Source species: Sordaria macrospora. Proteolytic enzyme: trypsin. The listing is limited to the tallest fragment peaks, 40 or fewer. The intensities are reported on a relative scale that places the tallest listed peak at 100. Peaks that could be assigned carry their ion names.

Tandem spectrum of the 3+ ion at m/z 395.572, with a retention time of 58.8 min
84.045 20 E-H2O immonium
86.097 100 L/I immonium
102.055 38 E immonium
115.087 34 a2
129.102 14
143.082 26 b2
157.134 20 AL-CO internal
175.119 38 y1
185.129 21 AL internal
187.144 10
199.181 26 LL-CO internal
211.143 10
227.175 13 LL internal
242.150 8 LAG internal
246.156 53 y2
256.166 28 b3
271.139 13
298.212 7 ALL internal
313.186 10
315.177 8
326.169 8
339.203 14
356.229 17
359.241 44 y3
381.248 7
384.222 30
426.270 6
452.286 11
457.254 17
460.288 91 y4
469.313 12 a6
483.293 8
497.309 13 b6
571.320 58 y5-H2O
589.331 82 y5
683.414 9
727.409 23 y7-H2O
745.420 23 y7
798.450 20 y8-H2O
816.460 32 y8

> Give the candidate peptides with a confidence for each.
1. AALLAGVETLAR, probability 99%

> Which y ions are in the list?
y1, y2, y3, y4, y5, y7 and y8.

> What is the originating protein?
Heat shock protein 60 (SMACR_02337, A0A8S8ZTK5), residues 37 to 48.

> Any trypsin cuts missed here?
No missed sites.